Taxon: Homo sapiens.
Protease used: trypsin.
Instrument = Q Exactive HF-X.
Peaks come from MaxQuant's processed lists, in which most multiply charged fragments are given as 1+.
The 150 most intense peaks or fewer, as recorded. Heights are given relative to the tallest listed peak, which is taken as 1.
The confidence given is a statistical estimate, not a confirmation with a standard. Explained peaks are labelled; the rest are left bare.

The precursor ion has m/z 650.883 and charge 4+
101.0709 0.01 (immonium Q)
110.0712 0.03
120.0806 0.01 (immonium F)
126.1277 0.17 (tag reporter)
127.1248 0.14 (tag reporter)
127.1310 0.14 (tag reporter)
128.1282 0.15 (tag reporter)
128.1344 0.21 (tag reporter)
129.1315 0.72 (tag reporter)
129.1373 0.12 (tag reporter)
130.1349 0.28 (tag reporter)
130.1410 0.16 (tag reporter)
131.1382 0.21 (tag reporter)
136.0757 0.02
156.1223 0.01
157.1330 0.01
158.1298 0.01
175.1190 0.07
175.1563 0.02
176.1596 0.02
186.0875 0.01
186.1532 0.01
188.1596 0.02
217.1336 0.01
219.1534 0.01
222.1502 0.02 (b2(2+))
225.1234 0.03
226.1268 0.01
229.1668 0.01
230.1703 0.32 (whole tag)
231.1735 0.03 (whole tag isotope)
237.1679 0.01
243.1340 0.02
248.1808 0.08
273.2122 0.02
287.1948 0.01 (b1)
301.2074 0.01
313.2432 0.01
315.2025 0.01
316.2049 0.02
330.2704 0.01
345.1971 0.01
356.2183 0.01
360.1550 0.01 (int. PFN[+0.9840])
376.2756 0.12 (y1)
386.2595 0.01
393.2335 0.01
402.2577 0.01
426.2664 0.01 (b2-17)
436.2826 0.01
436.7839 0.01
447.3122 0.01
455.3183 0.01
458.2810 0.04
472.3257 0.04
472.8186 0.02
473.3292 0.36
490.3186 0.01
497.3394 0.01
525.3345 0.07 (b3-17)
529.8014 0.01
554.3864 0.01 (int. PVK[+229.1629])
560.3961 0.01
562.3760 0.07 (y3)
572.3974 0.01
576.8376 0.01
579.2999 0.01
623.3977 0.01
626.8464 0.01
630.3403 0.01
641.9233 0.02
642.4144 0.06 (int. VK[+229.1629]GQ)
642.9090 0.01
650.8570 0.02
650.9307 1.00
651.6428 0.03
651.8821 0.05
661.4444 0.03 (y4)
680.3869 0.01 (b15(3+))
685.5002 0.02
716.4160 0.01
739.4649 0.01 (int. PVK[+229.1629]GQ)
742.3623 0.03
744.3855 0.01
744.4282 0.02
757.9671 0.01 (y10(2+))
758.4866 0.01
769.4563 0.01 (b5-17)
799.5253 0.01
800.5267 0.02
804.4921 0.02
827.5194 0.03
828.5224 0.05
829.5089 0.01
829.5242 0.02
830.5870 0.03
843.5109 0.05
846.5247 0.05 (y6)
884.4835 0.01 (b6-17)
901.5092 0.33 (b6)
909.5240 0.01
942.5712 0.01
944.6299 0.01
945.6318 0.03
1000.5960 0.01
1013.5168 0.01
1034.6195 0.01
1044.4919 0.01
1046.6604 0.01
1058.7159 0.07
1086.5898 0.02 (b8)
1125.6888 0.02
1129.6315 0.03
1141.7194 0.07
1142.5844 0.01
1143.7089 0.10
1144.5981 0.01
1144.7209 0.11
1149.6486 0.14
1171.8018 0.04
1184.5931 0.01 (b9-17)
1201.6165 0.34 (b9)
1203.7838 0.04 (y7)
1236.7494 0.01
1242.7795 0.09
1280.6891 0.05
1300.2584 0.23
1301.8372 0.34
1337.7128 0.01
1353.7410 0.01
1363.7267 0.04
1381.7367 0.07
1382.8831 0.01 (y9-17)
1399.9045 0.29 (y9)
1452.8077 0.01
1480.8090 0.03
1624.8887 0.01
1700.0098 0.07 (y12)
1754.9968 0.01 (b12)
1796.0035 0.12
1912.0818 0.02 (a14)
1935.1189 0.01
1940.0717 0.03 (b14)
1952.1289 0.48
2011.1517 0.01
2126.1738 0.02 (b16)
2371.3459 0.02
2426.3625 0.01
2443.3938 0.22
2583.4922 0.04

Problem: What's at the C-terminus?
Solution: K, that is, lysine.

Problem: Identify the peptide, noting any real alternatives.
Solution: [+229.1629]-GRVPFN[+0.9840]GQDPVK[+229.1629]GQVSVK[+229.1629]
P(correct): 98%

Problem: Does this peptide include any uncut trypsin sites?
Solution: Yes; the enzyme missed 2, after R2 and K12.

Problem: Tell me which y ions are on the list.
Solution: y1, y3, y4, y6, y7, y9, y10 and y12.

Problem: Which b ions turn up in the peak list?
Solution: b1, b2, b6, b8, b9, b12, b14, b15 and b16.